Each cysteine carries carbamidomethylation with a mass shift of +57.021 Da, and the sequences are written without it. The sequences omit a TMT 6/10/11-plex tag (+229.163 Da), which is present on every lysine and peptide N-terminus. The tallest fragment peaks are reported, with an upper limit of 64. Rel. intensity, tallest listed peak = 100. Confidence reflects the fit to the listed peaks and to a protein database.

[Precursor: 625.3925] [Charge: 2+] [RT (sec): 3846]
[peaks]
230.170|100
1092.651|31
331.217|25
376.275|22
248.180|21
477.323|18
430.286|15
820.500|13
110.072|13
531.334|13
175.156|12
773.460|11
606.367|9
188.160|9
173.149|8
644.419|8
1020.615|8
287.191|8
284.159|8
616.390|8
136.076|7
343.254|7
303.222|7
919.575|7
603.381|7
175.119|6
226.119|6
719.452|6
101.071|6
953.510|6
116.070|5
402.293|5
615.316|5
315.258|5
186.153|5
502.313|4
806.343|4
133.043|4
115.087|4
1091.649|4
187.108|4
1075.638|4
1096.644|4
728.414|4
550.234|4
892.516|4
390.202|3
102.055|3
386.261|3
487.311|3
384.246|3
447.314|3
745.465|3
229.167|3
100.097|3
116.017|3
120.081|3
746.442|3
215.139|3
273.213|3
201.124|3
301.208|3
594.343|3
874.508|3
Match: TVTLETK - high, 99%
Calculated mass: 1248.7695 Da
Precursor error: +0.8 ppm
Backbone bonds with an ion: 6 of 6
Protein's organism: Equus caballus
Observed mass: 1248.770 Da
Peak assignments:
376.275 y1
477.323 y2
606.367 y3
719.452 y4
820.500 y5
919.575 y6
331.217 b1
430.286 b2
531.334 b3
644.419 b4
773.460 b5
874.508 b6
303.222 a1
402.293 a2
745.465 a5
616.390 prec-H2O++
102.055 imm E
230.170 whole tag

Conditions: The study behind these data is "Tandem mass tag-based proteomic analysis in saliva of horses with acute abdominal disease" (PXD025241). The sample analysed here came from Equus caballus. The study asks how the salivary proteome of horses changes with acute abdominal disease, to find possible biomarkers. Saliva from diseased horses and healthy horses was labelled with TMT 6-plex and run in multiplexed sets, each containing a pooled internal standard. Sample details: material: saliva; mixed conditions: acute abdominal disease and healthy horses with pooled internal standard. Protein digestion was performed with trypsin. Mass spectrometer: Q Exactive Plus.